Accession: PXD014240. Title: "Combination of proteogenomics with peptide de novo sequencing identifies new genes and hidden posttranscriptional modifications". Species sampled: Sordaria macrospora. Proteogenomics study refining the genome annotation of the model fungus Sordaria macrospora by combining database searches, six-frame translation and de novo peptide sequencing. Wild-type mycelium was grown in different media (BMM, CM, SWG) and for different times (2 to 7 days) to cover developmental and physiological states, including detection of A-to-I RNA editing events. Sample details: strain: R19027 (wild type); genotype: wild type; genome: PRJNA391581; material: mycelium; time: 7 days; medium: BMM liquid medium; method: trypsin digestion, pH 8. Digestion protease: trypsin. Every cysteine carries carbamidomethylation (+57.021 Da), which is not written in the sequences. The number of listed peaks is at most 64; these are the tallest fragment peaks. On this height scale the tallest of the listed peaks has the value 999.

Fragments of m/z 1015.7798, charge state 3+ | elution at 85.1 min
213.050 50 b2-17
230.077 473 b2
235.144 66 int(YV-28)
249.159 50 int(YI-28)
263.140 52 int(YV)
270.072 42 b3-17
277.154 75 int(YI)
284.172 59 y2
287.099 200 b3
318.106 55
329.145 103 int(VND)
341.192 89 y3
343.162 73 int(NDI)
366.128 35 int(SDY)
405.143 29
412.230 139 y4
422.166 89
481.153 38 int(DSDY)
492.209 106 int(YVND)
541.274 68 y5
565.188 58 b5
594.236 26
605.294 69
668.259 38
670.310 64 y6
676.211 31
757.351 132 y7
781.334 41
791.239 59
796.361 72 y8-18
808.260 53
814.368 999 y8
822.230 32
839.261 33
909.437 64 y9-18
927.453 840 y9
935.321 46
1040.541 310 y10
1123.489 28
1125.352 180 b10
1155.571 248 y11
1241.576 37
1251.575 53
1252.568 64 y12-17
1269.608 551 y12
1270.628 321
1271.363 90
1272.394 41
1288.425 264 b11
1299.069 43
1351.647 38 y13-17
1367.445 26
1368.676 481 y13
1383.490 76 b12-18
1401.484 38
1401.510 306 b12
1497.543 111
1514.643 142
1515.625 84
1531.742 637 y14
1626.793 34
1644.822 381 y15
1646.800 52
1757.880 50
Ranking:
#1 NDGYDNEDSDYILYVNDILGSEEAGHK, 0.99
Formula: C130H189N33O52 | Calculated mass: 3044.3159 Da | Cleavages seen: 19 of 26 | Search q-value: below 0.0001 | Protein: Protein kinase domain-containing protein (SMACR_02146, A0A8S8ZUZ2) | Position in protein: 325-351